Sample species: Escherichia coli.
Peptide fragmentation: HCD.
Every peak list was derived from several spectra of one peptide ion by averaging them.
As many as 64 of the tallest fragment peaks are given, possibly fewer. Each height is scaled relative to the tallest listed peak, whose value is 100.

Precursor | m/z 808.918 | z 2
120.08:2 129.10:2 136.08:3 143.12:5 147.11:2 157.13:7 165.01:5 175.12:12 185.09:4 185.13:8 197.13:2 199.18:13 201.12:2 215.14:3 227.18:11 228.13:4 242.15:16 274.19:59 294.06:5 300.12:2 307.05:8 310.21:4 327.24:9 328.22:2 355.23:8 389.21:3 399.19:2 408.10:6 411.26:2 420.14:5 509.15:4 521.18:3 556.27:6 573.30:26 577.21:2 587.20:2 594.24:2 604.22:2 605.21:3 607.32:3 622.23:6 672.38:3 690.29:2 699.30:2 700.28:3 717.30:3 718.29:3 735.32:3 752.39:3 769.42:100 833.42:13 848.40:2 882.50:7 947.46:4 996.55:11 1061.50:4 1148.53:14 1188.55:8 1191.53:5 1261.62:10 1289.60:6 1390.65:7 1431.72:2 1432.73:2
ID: AIGIISN[Deamidated]NPEFADVR
Est. probability: 95%
Molecular formula: C71H113N19O24; Theoretical neutral mass: 1615.8206 Da; Share of listed intensity explained: 29%; Bonds covered: 9 of 14; Source protein: Lactaldehyde reductase (fucO, P0A9S1); Taxon: Escherichia coli
Marked peaks:
m/z 175.12: y(1) +R
m/z 274.19: y(2) +V
m/z 389.21: y(3) +D
m/z 607.32: y(5) +FA
m/z 833.42: y(7) +PE
m/z 947.46: y(8) +N
m/z 185.13: b(2) +AI
m/z 242.15: b(3) +G
m/z 355.23: b(4) +I
m/z 157.13: a(2)
m/z 327.24: a(4)
m/z 120.08: Imm-F